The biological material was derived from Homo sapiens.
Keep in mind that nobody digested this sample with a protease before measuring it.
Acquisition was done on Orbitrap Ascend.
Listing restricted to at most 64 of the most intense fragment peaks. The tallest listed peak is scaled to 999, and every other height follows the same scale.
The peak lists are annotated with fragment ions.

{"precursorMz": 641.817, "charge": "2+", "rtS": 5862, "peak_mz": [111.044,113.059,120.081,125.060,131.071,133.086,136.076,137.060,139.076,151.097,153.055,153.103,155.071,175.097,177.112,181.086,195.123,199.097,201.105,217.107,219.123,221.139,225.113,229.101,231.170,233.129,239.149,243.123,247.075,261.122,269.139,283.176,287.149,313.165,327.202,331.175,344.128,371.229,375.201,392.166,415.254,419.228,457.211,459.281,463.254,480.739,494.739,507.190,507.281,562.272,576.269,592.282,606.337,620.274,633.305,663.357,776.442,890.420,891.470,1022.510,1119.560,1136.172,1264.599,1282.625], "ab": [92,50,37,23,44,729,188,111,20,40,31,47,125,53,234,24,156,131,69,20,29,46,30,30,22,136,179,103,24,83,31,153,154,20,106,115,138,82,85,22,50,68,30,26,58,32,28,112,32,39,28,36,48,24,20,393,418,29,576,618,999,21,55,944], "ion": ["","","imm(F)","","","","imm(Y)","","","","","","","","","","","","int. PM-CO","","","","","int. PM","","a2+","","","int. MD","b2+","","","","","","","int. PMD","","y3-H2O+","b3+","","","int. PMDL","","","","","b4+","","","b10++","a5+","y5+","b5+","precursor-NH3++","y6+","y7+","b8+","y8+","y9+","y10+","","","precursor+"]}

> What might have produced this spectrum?
YPMDLGGRNFL
Reliability: 0.99

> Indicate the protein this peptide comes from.
Derlin-1 (DERL1, Q9BUN8), residues 190 to 200.

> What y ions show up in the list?
y5, y6, y7, y8, y9 and y10.

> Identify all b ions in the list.
b2, b3, b4, b5, b8 and b10.